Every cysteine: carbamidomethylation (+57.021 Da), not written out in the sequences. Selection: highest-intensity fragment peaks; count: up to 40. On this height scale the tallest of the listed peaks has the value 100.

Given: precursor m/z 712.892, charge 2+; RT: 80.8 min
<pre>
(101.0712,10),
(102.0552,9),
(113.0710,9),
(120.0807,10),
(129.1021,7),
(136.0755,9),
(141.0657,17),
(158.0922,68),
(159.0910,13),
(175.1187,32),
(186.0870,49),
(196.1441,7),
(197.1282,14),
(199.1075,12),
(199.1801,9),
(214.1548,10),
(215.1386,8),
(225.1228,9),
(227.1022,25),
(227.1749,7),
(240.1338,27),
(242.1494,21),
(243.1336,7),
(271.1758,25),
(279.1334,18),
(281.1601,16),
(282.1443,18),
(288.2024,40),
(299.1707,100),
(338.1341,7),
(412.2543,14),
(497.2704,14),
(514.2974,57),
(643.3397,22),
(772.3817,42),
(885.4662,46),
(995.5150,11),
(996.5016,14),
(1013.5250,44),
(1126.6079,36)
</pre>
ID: NALLQIEEPELR
Probability correct: 99%
Alternatives: n/a
Modified residues: none
Monoisotopic mass: 1423.7671 Da
Share of listed intensity explained: 85%
Cleavages seen: 9 of 11
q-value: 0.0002
Protein match: arginine kinase (Bm4803, A0A0H5S1A6)
Position in protein: 193-204
Residues whose order the peaks leave open: N1-A2, P9-E10
Peak identities:
<pre>
(101.0712,10) = Imm-Q,
(102.0552,9) = Imm-E,
(113.0710,9) = unknown,
(120.0807,10) = unknown,
(129.1021,7) = unknown,
(136.0755,9) = unknown,
(141.0657,17) = unknown,
(158.0922,68) = a2,
(159.0910,13) = unknown,
(175.1187,32) = y1,
(186.0870,49) = b2,
(196.1441,7) = unknown,
(197.1282,14) = unknown,
(199.1075,12) = internal-EP-CO,
(199.1801,9) = internal-LL-CO,
(214.1548,10) = internal-LQ-CO,
(215.1386,8) = internal-IE-CO,
(225.1228,9) = internal-IE-H2O,
(227.1022,25) = internal-EP,
(227.1749,7) = internal-LL,
(240.1338,27) = unknown,
(242.1494,21) = internal-LQ,
(243.1336,7) = internal-IE,
(271.1758,25) = a3,
(279.1334,18) = unknown,
(281.1601,16) = b3-H2O,
(282.1443,18) = b3-NH3,
(288.2024,40) = y2,
(299.1707,100) = b3,
(338.1341,7) = unknown,
(412.2543,14) = b4,
(497.2704,14) = y4-NH3,
(514.2974,57) = y4,
(643.3397,22) = y5,
(772.3817,42) = y6,
(885.4662,46) = y7,
(995.5150,11) = y8-H2O,
(996.5016,14) = y8-NH3,
(1013.5250,44) = y8,
(1126.6079,36) = y9
</pre>

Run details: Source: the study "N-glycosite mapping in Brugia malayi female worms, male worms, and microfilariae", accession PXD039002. The origin of the sample is Brugia malayi. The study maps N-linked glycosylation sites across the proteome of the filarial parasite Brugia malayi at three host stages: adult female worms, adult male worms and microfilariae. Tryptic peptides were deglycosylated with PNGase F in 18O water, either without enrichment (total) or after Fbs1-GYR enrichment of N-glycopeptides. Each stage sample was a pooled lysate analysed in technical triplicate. Conditions of this sample: material: microfilariae; time: microfilariae; treatment: PNGase F deglycosylation in 18O water; extract: total tryptic peptides (no enrichment). Proteolysis: trypsin. MS2 spectra: HCD, acquired on Q Exactive.